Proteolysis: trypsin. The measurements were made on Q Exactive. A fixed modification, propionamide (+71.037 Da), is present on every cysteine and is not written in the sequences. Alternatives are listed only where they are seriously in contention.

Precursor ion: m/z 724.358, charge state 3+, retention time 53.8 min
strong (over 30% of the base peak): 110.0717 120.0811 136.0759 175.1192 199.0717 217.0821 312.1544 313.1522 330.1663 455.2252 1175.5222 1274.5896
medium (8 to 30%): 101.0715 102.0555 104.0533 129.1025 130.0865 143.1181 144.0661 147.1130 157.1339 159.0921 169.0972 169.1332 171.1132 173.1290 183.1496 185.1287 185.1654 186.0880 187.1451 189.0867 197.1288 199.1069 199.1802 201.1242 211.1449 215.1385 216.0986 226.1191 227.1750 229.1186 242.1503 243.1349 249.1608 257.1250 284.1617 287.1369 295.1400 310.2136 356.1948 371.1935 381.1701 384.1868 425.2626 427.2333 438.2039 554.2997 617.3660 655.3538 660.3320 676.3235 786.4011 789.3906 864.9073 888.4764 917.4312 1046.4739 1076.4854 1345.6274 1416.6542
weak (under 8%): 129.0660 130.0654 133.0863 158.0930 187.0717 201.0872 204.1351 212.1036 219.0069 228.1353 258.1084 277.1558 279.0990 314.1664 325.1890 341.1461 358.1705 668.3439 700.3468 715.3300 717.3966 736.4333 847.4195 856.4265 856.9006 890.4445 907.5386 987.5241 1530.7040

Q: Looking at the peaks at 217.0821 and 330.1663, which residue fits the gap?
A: The distance between the peaks is 113.0842, which fits the residue mass of leucine or isoleucine (L/I), 113.0841.

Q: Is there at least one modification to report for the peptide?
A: No, there is none to report.

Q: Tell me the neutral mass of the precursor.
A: The calculation (m/z − 1.00728) × 3 returns 2170.052 Da.

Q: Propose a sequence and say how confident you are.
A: DTLLPTNAAVEEMMTELHR (very strong, 99%)

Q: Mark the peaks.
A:
312.1544 b(3)-H2O
175.1192 y(1)
1175.5222 y(9)
330.1663 b(3)
217.0821 b(2)
313.1522 int PTN
110.0717 imm H
199.0717 b(2)-H2O
1274.5896 y(10)
455.2252 int PTNAA
384.1868 int PTNA
1345.6274 y(11)
1046.4739 y(8)
104.0533 imm M
102.0555 imm E
917.4312 y(7)
189.0867 a(2)
295.1400 int PTN-H2O
554.2997 y(4)
655.3538 y(5)
864.9073 y(15)++
786.4011 y(6)
425.2626 y(3)
257.1250 int NAA
242.1503 int AAV
371.1935 int AAVE
1416.6542 y(12)
356.1948 int NAAV
287.1369 int TNA
358.1705 int TNAA
158.0930 y(1)-NH3
1530.7040 y(13)